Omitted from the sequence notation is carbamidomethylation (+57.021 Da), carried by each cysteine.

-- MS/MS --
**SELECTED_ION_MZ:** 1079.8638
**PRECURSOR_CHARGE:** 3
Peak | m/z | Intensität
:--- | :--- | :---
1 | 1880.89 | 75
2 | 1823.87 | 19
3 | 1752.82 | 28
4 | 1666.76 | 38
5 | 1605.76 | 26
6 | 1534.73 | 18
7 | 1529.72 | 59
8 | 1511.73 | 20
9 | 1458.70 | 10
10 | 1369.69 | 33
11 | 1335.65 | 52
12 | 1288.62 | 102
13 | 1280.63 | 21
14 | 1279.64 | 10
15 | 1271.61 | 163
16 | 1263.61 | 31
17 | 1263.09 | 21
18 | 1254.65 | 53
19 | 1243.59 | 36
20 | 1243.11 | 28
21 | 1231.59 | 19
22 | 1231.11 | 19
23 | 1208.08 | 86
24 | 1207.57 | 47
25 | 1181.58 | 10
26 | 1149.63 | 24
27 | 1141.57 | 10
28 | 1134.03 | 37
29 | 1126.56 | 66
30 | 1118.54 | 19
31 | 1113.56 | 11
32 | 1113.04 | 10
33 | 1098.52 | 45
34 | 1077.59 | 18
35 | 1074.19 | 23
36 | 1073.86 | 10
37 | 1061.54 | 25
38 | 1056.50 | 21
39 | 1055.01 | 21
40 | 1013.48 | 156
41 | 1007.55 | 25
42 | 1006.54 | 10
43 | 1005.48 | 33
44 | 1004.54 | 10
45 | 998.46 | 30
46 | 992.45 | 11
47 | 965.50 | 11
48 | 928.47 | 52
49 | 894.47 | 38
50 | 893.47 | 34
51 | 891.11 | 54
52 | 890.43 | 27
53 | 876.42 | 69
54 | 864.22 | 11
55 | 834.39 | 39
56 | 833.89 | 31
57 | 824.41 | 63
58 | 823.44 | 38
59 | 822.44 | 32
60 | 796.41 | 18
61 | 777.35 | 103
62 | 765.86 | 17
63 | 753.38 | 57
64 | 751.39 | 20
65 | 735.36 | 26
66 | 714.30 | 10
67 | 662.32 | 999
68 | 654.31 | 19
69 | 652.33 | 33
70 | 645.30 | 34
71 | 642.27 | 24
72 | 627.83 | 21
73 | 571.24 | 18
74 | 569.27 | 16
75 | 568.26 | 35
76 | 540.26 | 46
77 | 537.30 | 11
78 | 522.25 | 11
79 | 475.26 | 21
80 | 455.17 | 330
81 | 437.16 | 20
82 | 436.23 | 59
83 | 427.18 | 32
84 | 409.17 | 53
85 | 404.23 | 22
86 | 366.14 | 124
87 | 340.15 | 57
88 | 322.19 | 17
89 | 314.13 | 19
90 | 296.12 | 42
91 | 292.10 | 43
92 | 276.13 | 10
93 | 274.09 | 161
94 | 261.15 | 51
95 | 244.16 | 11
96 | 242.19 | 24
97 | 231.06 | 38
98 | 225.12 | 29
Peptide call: [Gln->pyro-Glu]-QLDDLKGAFASLSELHCDKLHVDPENFR, 99%
PTMs: cyclisation to pyroglutamate on the N-terminus
Protein match: Hemoglobin fetal subunit beta (P02081)
Precursor neutral mass: 3236.570 Da
Peak assignments:
- b2+, 225.12
- internal DD, 231.06
- internal LK, 242.19
- internal GAF, 276.13
- y2+, 322.19
- b3+, 340.15
- internal KGAF, 404.23
- a4+, 427.18
- y3+, 436.23
- b4-H2O+, 437.16
- b4+, 455.17
- a5+, 540.26
- b5+, 568.26
- y10++, 627.83
- y5-NH3+, 645.30
- y5+, 662.32
- b7-H2O+, 735.36
- b7+, 753.38
- y6+, 777.35
- a8+, 796.41
- b8+, 824.41
- y13++, 833.89
- y13++ isotope, 834.39
- y7+, 876.42
- y14++, 890.43
- b18++, 992.45
- y16++, 998.46
- y8+, 1013.48
- y17++, 1055.01
- b19++, 1056.50
- precursor-H2O+++, 1073.86
- precursor-NH3+++, 1074.19
- y18++, 1098.52
- b20++, 1113.04
- y9+, 1126.56
- y19++, 1134.03
- b21++, 1181.58
- y20++, 1207.57
- y20++ isotope, 1208.08
- b22++, 1231.11
- y21++, 1243.11
- y10+, 1254.65
- y22-NH3++, 1263.09
- y22++, 1271.61
- b23-H2O++, 1279.64
- b23++, 1288.62
- y23++, 1335.65
- y11+, 1369.69
- b14+, 1458.70
- y12+, 1529.72
- y13+, 1666.76

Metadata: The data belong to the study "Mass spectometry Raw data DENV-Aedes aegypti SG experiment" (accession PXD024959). The study's record names Aedes aegypti and Dengue virus. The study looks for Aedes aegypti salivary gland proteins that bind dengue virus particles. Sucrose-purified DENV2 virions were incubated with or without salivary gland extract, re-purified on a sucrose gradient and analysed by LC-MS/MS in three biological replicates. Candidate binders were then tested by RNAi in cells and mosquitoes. The digest was prepared with trypsin.